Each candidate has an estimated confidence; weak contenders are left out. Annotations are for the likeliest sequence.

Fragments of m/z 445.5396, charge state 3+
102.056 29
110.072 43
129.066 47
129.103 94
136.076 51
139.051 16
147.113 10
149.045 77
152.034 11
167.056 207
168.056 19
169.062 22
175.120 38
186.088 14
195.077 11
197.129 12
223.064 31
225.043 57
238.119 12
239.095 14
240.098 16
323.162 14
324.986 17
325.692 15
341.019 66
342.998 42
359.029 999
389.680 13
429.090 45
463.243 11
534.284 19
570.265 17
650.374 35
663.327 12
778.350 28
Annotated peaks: 102.06 = immonium E | 169.06 = b_2-17 | 175.12 = y_1 | 186.09 = b_2 | 323.16 = y_5-18^2+ | 389.68 = y_6^2+ | 463.24 = y_3 | 534.28 = y_4 | 663.33 = y_5 | 778.35 = y_6
Peptide candidates:
  GQEEIDEAC(+57.02)KR - fairly confident
Chemical formula: C52H87N17O22S | Calculated monoisotopic mass: 1333.5932 Da | Mass error: +2.8 ppm | Cleavages seen: 6 of 10 | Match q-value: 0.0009 | Protein match: ATP-dependent RNA helicase DHX15 (DHX15, O43143) | Protein's organism: Homo sapiens | Neutral mass: 1333.597 Da | Termini: one end was not made by the enzyme

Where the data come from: The sample derives from Homo sapiens. Sample details: strain: SK-MEL-103; material: cells; treatment: bait: empty vector (FLAG-S); extract: tandem affinity purification (anti-FLAG then S-protein). The enzyme used for digestion was trypsin. For these measurements the instrument was Q Exactive and fragmentation was done by HCD.